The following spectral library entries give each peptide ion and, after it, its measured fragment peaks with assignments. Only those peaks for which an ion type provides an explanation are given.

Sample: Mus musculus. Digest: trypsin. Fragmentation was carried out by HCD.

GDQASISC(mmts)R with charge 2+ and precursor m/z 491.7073
84.045/21 = immonium Q-NH3
86.097/14 = immonium L/I
101.071/75 = immonium Q
145.061/18 = a_2
158.092/5 = y_1-NH3
172.108/6 = QA-CO internal
173.056/36 = b_2
175.119/19 = y_1
200.103/5 = QA internal
244.093/11 = DQ internal
283.103/11 = b_3-H2O
284.088/6 = b_3-NH3
301.114/28 = b_3
324.116/10 = y_2
372.150/7 = b_4
394.120/6 = y_3-NH3
396.678/39 = y_7-H2O 2+
411.148/53 = y_3
524.231/35 = y_4
611.264/100 = y_5
682.300/75 = y_6
793.332/15 = y_7-NH3
810.359/8 = y_7
Reliability: 0.99

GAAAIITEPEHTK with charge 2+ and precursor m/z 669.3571
200.103/36 = b_3
243.145/16 = a_4
271.140/70 = b_4
356.229/20 = a_5
384.224/34 = b_5
385.220/11 = y_3
497.309/6 = b_6
611.315/45 = y_5
660.837/12 = prec-NH3 2+
722.346/7 = y_6-H2O
740.357/15 = y_6
841.401/43 = y_7
936.477/11 = y_8-H2O
954.489/100 = y_8
1067.573/36 = y_9
1138.610/8 = y_10
Reliability: 0.99

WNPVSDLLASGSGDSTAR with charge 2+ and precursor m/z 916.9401
159.091/24 = immonium W
169.133/22 = PV-CO internal
197.128/12 = PV internal
284.102/25 = b_2-NH3
284.160/11 = PVS internal
301.129/31 = b_2
399.186/20 = PVSD internal
434.236/14 = y_4
480.222/4 = b_4-NH3
512.272/14 = PVSDL internal
606.283/7 = y_6
625.354/10 = PVSDLL internal
693.316/12 = y_7
750.336/34 = y_8
757.873/7 = y_16-H2O 2+
766.879/49 = y_16 2+
795.368/7 = b_7-NH3
812.391/4 = b_7
837.368/63 = y_9
908.405/100 = y_10
1021.488/59 = y_11
1134.573/26 = y_12
1249.599/20 = y_13
1336.633/75 = y_14
1435.697/11 = y_15
1532.750/62 = y_16
Reliability: 0.99

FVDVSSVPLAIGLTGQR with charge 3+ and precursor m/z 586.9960
159.113/4 = VS-CO internal
175.119/10 = y_1
183.149/19 = PL-CO internal
187.108/9 = VS internal
211.143/17 = PL internal
215.103/8 = VD internal
219.149/32 = a_2
242.150/4 = AIG internal
247.144/11 = b_2
282.181/20 = PLA internal
360.199/23 = y_3
362.170/15 = b_3
513.309/10 = y_10 2+
574.330/21 = y_5
617.292/10 = b_6-H2O
631.352/100 = y_6
716.364/17 = b_7-H2O
734.372/14 = b_7
744.435/34 = y_7
815.475/32 = y_8
928.560/4 = y_9
1025.609/33 = y_10
Reliability: 0.99

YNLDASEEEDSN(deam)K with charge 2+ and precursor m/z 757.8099
147.113/8 = y_1
200.139/11 = NL-CO internal
228.134/12 = NL internal
229.118/9 = LD internal
250.119/12 = a_2
261.087/26 = b_2-NH3
278.113/100 = b_2
349.172/14 = y_3
391.199/8 = b_3
464.200/7 = y_4
489.199/9 = b_4-NH3
506.226/8 = b_4
593.241/9 = y_5
722.283/15 = y_6
851.330/16 = y_7
938.359/49 = y_8
1009.398/53 = y_9
1106.402/8 = y_10-H2O
1124.424/72 = y_10
1219.495/7 = y_11-H2O
1237.509/59 = y_11
1351.557/10 = y_12
Reliability: 0.95